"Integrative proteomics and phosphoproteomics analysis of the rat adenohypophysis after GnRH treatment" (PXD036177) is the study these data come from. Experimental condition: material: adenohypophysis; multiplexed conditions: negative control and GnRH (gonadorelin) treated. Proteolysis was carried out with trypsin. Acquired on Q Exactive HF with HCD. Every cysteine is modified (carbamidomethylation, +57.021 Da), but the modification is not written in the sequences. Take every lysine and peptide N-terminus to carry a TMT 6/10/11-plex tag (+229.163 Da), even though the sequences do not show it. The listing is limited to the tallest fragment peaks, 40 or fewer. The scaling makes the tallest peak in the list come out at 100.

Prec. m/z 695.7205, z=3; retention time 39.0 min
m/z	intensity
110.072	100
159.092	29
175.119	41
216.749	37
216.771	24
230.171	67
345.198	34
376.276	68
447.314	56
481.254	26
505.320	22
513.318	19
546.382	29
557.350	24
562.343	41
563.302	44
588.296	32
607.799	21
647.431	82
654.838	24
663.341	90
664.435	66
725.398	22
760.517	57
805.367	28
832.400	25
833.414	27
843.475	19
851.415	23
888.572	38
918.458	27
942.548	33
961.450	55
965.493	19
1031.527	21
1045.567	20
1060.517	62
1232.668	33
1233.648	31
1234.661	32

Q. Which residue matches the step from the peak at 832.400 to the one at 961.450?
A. Here the gap is 129.050, a match for glutamate (E) with its residue mass of 129.043.

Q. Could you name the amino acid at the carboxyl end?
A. It is lysine (K).

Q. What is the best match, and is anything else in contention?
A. FADGPDEVHQLTVAK, 0.99

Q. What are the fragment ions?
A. 110.072 is Imm-H, 647.431 is y(4), 376.276 is y(1), 230.171 is tag ion, 1060.517 is b(8), 760.517 is y(5), 447.314 is y(2), 961.450 is b(7), 563.302 is b(3), 888.572 is y(6), 546.382 is y(3), 832.400 is b(6), 513.318 is y(7)²⁺